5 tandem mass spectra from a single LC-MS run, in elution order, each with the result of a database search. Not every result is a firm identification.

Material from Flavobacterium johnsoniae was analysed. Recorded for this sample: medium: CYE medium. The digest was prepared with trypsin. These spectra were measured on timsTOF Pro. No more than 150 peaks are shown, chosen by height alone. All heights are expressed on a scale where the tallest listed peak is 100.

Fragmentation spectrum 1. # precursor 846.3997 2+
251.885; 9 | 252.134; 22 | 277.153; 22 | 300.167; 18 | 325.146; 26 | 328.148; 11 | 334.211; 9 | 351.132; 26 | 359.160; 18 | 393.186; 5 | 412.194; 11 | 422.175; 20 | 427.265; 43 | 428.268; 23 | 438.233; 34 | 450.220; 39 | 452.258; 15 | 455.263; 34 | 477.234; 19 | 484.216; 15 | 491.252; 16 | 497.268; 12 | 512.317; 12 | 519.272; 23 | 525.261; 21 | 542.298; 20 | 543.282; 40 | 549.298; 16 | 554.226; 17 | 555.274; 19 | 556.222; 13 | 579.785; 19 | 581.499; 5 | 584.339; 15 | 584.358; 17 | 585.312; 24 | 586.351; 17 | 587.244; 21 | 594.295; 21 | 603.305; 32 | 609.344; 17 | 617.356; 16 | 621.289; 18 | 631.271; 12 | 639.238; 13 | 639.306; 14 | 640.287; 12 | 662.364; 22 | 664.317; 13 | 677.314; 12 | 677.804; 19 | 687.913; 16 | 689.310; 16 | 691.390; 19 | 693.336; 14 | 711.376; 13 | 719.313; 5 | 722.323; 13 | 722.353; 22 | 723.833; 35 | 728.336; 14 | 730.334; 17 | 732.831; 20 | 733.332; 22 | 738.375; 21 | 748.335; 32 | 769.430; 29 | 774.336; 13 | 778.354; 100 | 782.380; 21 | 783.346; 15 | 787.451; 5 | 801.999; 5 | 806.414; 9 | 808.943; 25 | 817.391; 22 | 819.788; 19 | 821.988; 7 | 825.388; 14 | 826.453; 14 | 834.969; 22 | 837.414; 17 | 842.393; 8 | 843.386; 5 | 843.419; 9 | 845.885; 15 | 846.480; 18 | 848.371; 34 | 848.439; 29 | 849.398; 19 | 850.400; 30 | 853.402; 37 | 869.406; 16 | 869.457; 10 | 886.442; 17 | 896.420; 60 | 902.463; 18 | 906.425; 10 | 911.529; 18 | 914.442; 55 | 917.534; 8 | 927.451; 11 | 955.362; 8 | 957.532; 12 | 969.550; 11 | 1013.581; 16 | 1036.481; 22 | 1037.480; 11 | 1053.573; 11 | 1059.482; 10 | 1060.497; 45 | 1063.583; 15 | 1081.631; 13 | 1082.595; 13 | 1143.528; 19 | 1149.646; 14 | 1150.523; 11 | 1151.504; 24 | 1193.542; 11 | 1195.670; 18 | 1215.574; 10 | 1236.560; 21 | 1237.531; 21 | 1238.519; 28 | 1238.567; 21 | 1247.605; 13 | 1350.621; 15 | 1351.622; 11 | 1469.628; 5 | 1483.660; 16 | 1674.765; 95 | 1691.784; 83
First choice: GGLNLSN(+0.98)WAGGDVSDTK
Confidence: 98%
Explained peaks: 450.220 -> y4 | 549.298 -> y5 | 664.317 -> y6 | 778.354 -> y8 | 849.398 -> y9 | 1150.523 -> y11 | 1237.531 -> y12 | 1350.621 -> y13 | 732.831 -> y14++ | 455.263 -> b5 | 542.298 -> b6 | 843.386 -> b8 | 914.442 -> b9 | 1143.528 -> b12 | 723.833 -> y14-H2O++ | 325.146 -> b4-NH3 | 438.233 -> b5-NH3 | 525.261 -> b6-NH3 | 639.306 -> b7-H2O | 640.287 -> b7-NH3 | 825.388 -> b8-H2O | 896.420 -> b9-H2O | 427.265 -> a5 | 886.442 -> a9 | 1691.784 -> prec | 359.160 -> GDVS internal | 428.268 -> a5 isotope | 733.332 -> y14++ isotope | 1351.622 -> y13 isotope

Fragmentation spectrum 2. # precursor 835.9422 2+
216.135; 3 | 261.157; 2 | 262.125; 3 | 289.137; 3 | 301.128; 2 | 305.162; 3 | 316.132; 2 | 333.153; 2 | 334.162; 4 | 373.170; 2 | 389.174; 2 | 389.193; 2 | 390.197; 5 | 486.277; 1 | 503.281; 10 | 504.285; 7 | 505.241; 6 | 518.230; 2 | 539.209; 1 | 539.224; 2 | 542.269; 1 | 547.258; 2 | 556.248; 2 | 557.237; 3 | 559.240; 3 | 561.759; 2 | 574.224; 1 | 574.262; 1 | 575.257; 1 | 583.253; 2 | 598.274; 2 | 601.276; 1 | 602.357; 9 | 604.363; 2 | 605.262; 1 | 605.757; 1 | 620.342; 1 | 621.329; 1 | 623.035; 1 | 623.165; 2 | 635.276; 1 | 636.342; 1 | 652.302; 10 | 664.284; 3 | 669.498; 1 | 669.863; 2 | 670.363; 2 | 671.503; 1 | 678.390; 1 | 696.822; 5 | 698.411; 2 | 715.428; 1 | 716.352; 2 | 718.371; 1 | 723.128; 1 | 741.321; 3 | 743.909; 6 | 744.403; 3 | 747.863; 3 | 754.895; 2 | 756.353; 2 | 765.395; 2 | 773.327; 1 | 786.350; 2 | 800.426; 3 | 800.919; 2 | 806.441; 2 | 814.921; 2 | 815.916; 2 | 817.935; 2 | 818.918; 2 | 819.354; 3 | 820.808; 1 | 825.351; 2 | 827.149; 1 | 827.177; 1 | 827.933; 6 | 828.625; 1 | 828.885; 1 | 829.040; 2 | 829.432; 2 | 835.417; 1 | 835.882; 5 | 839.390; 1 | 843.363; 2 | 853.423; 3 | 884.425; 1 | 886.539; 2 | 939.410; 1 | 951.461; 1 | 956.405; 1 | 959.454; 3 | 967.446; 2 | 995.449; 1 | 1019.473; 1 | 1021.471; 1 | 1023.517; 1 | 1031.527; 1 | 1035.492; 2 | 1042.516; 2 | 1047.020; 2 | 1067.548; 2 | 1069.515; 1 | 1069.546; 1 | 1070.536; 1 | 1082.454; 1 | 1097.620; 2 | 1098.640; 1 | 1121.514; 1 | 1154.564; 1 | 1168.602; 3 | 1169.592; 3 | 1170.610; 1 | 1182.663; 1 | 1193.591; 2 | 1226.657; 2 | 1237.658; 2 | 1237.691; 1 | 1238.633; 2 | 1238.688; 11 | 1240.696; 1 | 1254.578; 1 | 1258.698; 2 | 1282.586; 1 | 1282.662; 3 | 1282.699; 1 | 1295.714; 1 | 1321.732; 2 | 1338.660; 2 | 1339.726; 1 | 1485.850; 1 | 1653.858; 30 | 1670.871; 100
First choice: ANFTGT(-18.01)PDGLIVIENK
Confidence: 45%
Competing matches: ANFT(-18.01)GTPDGLIVIENK (45%)
The fragments leave the site open.
Explained peaks (best match): 261.157 -> y2 | 390.197 -> y3 | 503.281 -> y4 | 602.357 -> y5 | 715.428 -> y6 | 1097.620 -> y10 | 1237.658 -> y12 | 669.863 -> y13++ | 800.426 -> y15++ | 333.153 -> b3 | 574.262 -> b6 | 786.350 -> b8 | 843.363 -> b9 | 1069.546 -> b11 | 1168.602 -> b12 | 373.170 -> y3-NH3 | 698.411 -> y6-NH3 | 316.132 -> b3-NH3 | 556.248 -> b6-H2O | 557.237 -> b6-NH3 | 825.351 -> b9-H2O | 939.410 -> b10-NH3 | 305.162 -> a3 | 1670.871 -> prec | 504.285 -> y4 isotope | 670.363 -> y13++ isotope

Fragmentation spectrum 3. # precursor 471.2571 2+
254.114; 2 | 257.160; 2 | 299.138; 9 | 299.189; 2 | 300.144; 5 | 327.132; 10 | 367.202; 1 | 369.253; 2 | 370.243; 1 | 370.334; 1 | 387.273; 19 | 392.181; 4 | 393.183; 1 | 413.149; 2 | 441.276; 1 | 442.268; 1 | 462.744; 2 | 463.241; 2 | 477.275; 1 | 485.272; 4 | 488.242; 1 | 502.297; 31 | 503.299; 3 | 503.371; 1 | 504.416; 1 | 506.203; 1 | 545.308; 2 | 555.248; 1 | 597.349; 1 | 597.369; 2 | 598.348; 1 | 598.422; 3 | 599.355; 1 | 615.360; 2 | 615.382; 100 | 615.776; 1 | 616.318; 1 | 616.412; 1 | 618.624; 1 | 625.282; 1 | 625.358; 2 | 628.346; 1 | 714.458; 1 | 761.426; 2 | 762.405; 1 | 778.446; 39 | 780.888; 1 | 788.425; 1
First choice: YYLDLVR
Confidence: 99%
Explained peaks: 387.273 -> y3 | 502.297 -> y4 | 615.382 -> y5 | 778.446 -> y6 | 327.132 -> b2 | 555.248 -> b4 | 257.160 -> y2-NH3 | 370.243 -> y3-NH3 | 485.272 -> y4-NH3 | 597.369 -> y5-H2O | 598.348 -> y5-NH3 | 299.189 -> y5-H2O++ | 761.426 -> y6-NH3 | 299.138 -> a2 | 462.744 -> prec-NH3++ | 392.181 -> YLD internal | 393.183 -> YLD internal isotope | 503.299 -> y4 isotope | 599.355 -> y5-NH3 isotope

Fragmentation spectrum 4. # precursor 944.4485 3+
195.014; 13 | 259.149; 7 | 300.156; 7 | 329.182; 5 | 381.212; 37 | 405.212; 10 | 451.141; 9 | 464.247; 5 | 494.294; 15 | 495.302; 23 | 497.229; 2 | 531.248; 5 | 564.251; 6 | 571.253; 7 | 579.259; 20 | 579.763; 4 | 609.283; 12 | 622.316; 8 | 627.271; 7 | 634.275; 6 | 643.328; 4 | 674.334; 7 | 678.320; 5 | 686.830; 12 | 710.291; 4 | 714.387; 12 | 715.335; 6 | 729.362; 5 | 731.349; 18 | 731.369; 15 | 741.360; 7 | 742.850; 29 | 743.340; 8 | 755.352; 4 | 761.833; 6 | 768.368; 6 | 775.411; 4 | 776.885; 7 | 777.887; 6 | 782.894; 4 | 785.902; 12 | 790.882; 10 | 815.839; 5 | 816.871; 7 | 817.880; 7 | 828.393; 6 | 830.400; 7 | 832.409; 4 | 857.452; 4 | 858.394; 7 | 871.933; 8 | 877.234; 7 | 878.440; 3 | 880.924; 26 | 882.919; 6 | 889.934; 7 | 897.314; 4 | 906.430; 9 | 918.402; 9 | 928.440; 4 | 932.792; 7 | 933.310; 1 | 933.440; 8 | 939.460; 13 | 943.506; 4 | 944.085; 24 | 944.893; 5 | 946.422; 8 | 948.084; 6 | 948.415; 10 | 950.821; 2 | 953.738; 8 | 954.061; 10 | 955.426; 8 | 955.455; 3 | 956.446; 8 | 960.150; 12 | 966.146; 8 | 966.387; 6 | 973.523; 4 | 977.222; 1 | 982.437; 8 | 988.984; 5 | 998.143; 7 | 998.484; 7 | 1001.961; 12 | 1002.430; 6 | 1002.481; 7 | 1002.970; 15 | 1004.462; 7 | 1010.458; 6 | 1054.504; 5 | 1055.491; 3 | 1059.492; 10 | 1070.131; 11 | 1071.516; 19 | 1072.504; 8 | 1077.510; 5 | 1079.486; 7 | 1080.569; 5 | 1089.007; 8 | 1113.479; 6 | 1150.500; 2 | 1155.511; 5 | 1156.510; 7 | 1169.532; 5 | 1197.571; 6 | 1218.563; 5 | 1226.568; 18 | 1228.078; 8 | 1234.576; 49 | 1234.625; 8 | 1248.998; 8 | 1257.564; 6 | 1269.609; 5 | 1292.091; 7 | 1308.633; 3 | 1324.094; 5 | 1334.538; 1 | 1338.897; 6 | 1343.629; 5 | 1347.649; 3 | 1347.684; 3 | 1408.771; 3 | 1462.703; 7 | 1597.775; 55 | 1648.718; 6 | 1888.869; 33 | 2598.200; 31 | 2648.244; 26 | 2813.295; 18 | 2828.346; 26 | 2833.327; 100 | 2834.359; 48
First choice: IADNTKPDGEDITNLYQNN(+0.98)GYLFSK
Confidence: 85%
Competing matches: IADNTKPDGEDITNLYQN(+0.98)NGYLFSK (10%)
The fragments leave the site open.
Explained peaks (best match): 381.212 -> y3 | 494.294 -> y4 | 329.182 -> y5++ | 714.387 -> y6 | 1071.516 -> y9 | 1234.576 -> y10 | 1347.649 -> y11 | 674.334 -> y11++ | 731.349 -> y12++ | 988.984 -> y17++ | 1324.094 -> y23++ | 300.156 -> b3 | 1156.510 -> b11 | 1269.609 -> b12 | 742.850 -> b14++ | 1597.775 -> b15 | 880.924 -> b16++ | 1888.869 -> b17 | 1001.961 -> b18++ | 1059.492 -> b19++ | 1169.532 -> b21++ | 2598.200 -> b23 | 1054.504 -> y9-NH3 | 609.283 -> y10-NH3++ | 497.229 -> b5-H2O | 790.882 -> b15-NH3++ | 871.933 -> b16-H2O++ | 1079.486 -> b20-NH3++ | 405.212 -> LYQ internal

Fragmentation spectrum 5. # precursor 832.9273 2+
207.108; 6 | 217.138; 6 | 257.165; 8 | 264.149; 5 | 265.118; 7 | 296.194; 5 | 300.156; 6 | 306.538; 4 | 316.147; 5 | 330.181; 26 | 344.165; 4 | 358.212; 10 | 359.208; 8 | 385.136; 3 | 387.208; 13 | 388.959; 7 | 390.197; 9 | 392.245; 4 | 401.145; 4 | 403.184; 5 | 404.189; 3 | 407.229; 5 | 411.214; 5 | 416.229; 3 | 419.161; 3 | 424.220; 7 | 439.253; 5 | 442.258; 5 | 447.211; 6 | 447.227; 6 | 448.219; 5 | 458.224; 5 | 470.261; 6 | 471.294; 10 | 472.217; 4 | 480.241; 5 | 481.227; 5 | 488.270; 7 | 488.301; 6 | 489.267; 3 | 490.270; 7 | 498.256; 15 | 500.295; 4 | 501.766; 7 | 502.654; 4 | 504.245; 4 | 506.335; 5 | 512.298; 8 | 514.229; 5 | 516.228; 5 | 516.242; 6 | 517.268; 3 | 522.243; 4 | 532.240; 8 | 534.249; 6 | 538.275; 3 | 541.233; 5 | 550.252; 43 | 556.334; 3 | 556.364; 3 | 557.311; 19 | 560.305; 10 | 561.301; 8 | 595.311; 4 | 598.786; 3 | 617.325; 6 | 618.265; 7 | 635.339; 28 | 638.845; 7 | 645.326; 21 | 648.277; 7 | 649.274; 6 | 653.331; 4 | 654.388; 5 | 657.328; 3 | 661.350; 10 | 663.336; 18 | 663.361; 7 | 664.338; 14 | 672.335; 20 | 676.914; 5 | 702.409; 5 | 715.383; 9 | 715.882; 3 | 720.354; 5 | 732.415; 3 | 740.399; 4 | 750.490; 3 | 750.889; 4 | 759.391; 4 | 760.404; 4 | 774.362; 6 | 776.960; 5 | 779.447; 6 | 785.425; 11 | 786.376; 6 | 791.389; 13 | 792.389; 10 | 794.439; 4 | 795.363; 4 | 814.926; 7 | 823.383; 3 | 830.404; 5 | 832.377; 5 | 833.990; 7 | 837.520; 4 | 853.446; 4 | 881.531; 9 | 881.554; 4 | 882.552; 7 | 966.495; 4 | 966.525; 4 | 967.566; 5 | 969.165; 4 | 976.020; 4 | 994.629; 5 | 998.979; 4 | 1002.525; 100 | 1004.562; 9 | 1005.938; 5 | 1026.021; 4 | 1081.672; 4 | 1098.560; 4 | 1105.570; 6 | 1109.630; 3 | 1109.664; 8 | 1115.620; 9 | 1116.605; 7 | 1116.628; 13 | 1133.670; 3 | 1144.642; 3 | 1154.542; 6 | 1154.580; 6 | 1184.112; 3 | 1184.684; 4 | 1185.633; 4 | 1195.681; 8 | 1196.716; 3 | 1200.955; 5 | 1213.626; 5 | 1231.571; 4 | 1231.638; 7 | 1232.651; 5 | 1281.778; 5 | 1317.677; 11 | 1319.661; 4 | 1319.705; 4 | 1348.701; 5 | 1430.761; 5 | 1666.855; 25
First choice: FSLSDLPIMTLGAN(+0.98)GK
Confidence: 85%
Competing matches: none of these (15%)
Explained peaks: 390.197 -> y4 | 447.227 -> y5 | 560.305 -> y6 | 661.350 -> y7 | 1002.525 -> y10 | 501.766 -> y10++ | 1115.620 -> y11 | 1317.677 -> y13 | 1430.761 -> y14 | 759.391 -> y15++ | 550.252 -> b5 | 663.336 -> b6 | 760.404 -> b7 | 1105.570 -> b10 | 1213.626 -> y12-NH3 | 750.889 -> y15-NH3++ | 330.181 -> b3-H2O | 532.240 -> b5-H2O | 645.326 -> b6-H2O | 635.339 -> a6 | 403.184 -> SLSD internal | 439.253 -> DLPI internal | 664.338 -> b6 isotope